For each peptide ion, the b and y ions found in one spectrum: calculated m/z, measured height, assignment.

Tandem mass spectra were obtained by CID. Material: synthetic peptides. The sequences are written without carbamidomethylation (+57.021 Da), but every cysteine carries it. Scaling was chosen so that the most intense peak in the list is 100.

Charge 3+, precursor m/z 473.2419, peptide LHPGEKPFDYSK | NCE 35
147.113 / 1 [y1]
199.108 / 1 [y3^2]
234.145 / 7 [y2]
251.150 / 26 [b2]
256.621 / 1 [y4^2]
267.637 / 1 [b5^2]
330.155 / 1 [y5^2]
331.685 / 1 [b6^2]
348.203 / 1 [b3]
378.682 / 2 [y6^2]
380.211 / 1 [b7^2]
397.208 / 2 [y3]
405.224 / 1 [b4]
453.745 / 1 [b8^2]
511.259 / 1 [b9^2]
512.235 / 1 [y4]
534.267 / 1 [b5]
535.761 / 1 [y9^2]
584.288 / 100 [y10^2]
592.790 / 1 [b10^2]
636.306 / 1 [b11^2]
652.817 / 1 [y11^2]
659.304 / 1 [y5]
662.362 / 1 [b6]
756.356 / 1 [y6]
759.415 / 1 [b7]
884.451 / 1 [y7]
1013.494 / 1 [y8]
1021.510 / 1 [b9]
1070.515 / 1 [y9]

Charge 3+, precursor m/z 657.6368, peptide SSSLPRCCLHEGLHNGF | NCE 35
223.108 / 2 [y2]
237.608 / 1 [y4^2]
262.103 / 3 [b3]
294.150 / 1 [y5^2]
314.674 / 2 [b6^2]
337.151 / 8 [y3]
375.187 / 3 [b4]
387.182 / 1 [y7^2]
394.690 / 1 [b7^2]
455.712 / 8 [y8^2]
472.240 / 5 [b5]
474.210 / 10 [y4]
512.254 / 2 [y9^2]
531.247 / 4 [b9^2]
587.294 / 11 [y5]
592.269 / 14 [y10^2]
599.776 / 54 [b10^2]
628.341 / 18 [b6]
644.315 / 15 [y6]
664.298 / 8 [b11^2]
672.285 / 2 [y11^2]
692.808 / 10 [b12^2]
749.350 / 54 [b13^2]
750.335 / 10 [y12^2]
773.358 / 16 [y7]
788.372 / 5 [b7]
798.862 / 70 [y13^2]
817.880 / 100 [b14^2]
855.404 / 16 [y14^2]
874.901 / 8 [b15^2]
898.920 / 46 [y15^2]
910.417 / 11 [y8]
942.436 / 5 [y16^2]
948.403 / 6 [b8]
1023.501 / 1 [y9]
1061.487 / 16 [b9]
1183.531 / 1 [y10]
1198.546 / 2 [b10]
1327.588 / 1 [b11]
1343.562 / 1 [y11]
1497.694 / 2 [b13]
1499.663 / 1 [y12]

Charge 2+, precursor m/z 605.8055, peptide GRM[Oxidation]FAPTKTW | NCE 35
205.097 / 5 [y1]
214.130 / 1 [b2]
290.139 / 1 [b5^2]
306.145 / 27 [y2]
316.674 / 1 [y5^2]
338.665 / 1 [b6^2]
361.165 / 1 [b3]
389.189 / 1 [b7^2]
434.240 / 5 [y3]
453.237 / 9 [b8^2]
499.244 / 1 [y8^2]
503.761 / 100 [b9^2]
508.234 / 4 [b4]
535.287 / 2 [y4]
577.295 / 1 [y9^2]
579.271 / 44 [b5]
632.340 / 17 [y5]
676.324 / 2 [b6]
703.377 / 3 [y6]
777.371 / 23 [b7]
850.446 / 2 [y7]
905.466 / 61 [b8]
997.481 / 1 [y8]
1006.514 / 2 [b9]

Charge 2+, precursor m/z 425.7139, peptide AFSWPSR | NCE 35
175.119 / 1 [y1]
219.113 / 31 [b2]
262.151 / 2 [y2]
273.145 / 1 [y4^2]
306.145 / 12 [b3]
316.661 / 8 [y5^2]
359.204 / 36 [y3]
390.195 / 4 [y6^2]
492.224 / 8 [b4]
545.283 / 17 [y4]
589.277 / 12 [b5]
632.315 / 100 [y5]
676.309 / 1 [b6]
779.383 / 1 [y6]

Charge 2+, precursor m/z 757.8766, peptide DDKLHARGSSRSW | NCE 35
292.129 / 1 [y2]
340.162 / 1 [y6^2]
359.156 / 1 [b3]
418.212 / 1 [y7^2]
448.230 / 1 [y3]
472.240 / 1 [b4]
490.749 / 1 [b9^2]
522.260 / 1 [y9^2]
534.265 / 1 [b10^2]
535.262 / 1 [y4]
578.802 / 2 [y10^2]
609.299 / 1 [b5]
612.316 / 4 [b11^2]
622.294 / 1 [y5]
642.850 / 100 [y11^2]
655.832 / 4 [b12^2]
679.316 / 4 [y6]
680.336 / 2 [b6]
700.363 / 23 [y12^2]
835.417 / 1 [y7]
836.437 / 2 [b7]
893.459 / 1 [b8]
906.454 / 1 [y8]
980.491 / 1 [b9]
1043.513 / 1 [y9]
1067.523 / 1 [b10]
1156.597 / 1 [y10]

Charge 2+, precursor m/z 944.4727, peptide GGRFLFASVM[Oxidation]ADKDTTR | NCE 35
271.151 / 1 [b3]
276.167 / 1 [y2]
377.214 / 36 [y3]
418.220 / 1 [b4]
468.259 / 1 [b9^2]
477.221 / 1 [y8^2]
492.241 / 5 [y4]
526.756 / 1 [y9^2]
531.304 / 2 [b5]
570.272 / 1 [y10^2]
577.295 / 1 [b11^2]
605.790 / 1 [y11^2]
620.336 / 100 [y5]
678.372 / 4 [b6]
679.324 / 1 [y12^2]
698.856 / 1 [b13^2]
735.363 / 4 [y6]
749.409 / 4 [b7]
756.369 / 1 [b14^2]
806.400 / 4 [y7]
809.401 / 2 [y14^2]
836.441 / 3 [b8]
857.417 / 2 [b16^2]
887.451 / 3 [y15^2]
935.510 / 25 [b9]
953.436 / 1 [y8]
1052.504 / 2 [y9]
1082.545 / 2 [b10]
1139.536 / 3 [y10]
1153.582 / 2 [b11]
1210.573 / 3 [y11]
1268.609 / 67 [b12]
1357.642 / 2 [y12]
1396.704 / 4 [b13]
1470.726 / 1 [y13]
1511.731 / 26 [b14]
1612.779 / 1 [b15]
1617.794 / 4 [y14]
1713.827 / 2 [b16]

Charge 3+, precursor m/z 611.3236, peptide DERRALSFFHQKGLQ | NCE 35
201.093 / 2 [b3^2]
223.142 / 1 [y4^2]
245.077 / 1 [b2]
260.160 / 2 [y2]
279.143 / 1 [b4^2]
287.171 / 1 [y5^2]
314.662 / 1 [b5^2]
317.182 / 1 [y3]
355.701 / 1 [y6^2]
371.204 / 1 [b6^2]
401.178 / 1 [b3]
414.720 / 2 [b7^2]
429.235 / 1 [y7^2]
445.277 / 5 [y4]
488.254 / 3 [b8^2]
502.769 / 1 [y8^2]
546.285 / 1 [y9^2]
557.279 / 5 [b4]
561.788 / 10 [b9^2]
573.336 / 100 [y5]
602.827 / 3 [y10^2]
628.316 / 2 [b5]
630.318 / 10 [b10^2]
638.346 / 1 [y11^2]
694.347 / 17 [b11^2]
710.394 / 5 [y6]
741.400 / 1 [b6]
758.394 / 13 [b12^2]
786.905 / 6 [b13^2]
794.447 / 3 [y13^2]
828.432 / 4 [b7]
843.447 / 31 [b14^2]
857.463 / 1 [y7]
975.501 / 1 [b8]
1004.531 / 1 [y8]
1091.563 / 1 [y9]
1122.569 / 1 [b9]
1204.647 / 1 [y10]
1259.628 / 1 [b10]
1275.684 / 1 [y11]
1515.781 / 1 [b12]

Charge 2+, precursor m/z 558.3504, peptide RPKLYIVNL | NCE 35
246.145 / 31 [y2]
254.161 / 20 [b2]
345.213 / 10 [y3]
382.256 / 7 [b3]
386.247 / 6 [b6^2]
435.782 / 26 [b7^2]
458.297 / 5 [y4]
480.300 / 7 [y8^2]
492.803 / 88 [b8^2]
495.340 / 14 [b4]
621.361 / 5 [y5]
658.404 / 13 [b5]
734.445 / 1 [y6]
771.488 / 48 [b6]
862.540 / 11 [y7]
870.556 / 100 [b7]
959.592 / 3 [y8]
984.599 / 4 [b8]

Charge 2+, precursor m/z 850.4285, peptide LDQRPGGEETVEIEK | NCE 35
276.155 / 2 [y2]
357.177 / 1 [b3]
389.239 / 6 [y3]
424.224 / 1 [y7^2]
491.733 / 1 [b9^2]
513.278 / 4 [b4]
517.256 / 1 [y9^2]
518.282 / 3 [y4]
542.257 / 3 [b10^2]
591.791 / 3 [b11^2]
594.293 / 1 [y11^2]
617.350 / 2 [y5]
656.312 / 5 [b12^2]
667.352 / 1 [b6]
712.854 / 1 [b13^2]
718.398 / 4 [y6]
724.374 / 1 [b7]
736.373 / 100 [y13^2]
777.376 / 2 [b14^2]
853.416 / 1 [b8]
976.483 / 1 [y8]
982.459 / 3 [b9]
1033.505 / 1 [y9]
1083.506 / 6 [b10]
1090.526 / 1 [y10]
1182.575 / 9 [b11]
1187.579 / 9 [y11]
1311.618 / 15 [b12]
1343.680 / 1 [y12]
1424.702 / 14 [b13]
1553.744 / 7 [b14]

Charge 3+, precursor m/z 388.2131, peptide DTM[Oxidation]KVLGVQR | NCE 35
152.092 / 1 [y2^2]
175.119 / 3 [y1]
201.627 / 3 [y3^2]
217.082 / 8 [b2]
230.137 / 9 [y4^2]
246.610 / 1 [b4^2]
286.679 / 19 [y5^2]
296.144 / 9 [b5^2]
303.178 / 26 [y2]
336.214 / 2 [y6^2]
352.686 / 38 [b6^2]
364.117 / 1 [b3]
381.197 / 9 [b7^2]
400.261 / 21 [y7^2]
402.246 / 12 [y3]
430.731 / 8 [b8^2]
459.267 / 100 [y4]
473.779 / 58 [y8^2]
492.212 / 3 [b4]
494.760 / 3 [b9^2]
524.303 / 1 [y9^2]
572.352 / 17 [y5]
591.281 / 30 [b5]
671.420 / 1 [y6]
704.365 / 6 [b6]
761.386 / 3 [b7]
860.455 / 1 [b8]

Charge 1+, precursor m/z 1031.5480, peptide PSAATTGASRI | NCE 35
327.166 / 2 [b4]
375.235 / 3 [y3]
428.214 / 4 [b5]
446.272 / 3 [y4]
503.294 / 7 [y5]
529.262 / 1 [b6]
586.283 / 5 [b7]
604.341 / 8 [y6]
657.320 / 7 [b8]
705.389 / 6 [y7]
744.352 / 5 [b9]
776.426 / 8 [y8]
847.463 / 16 [y9]
900.453 / 100 [b10]
934.495 / 7 [y10]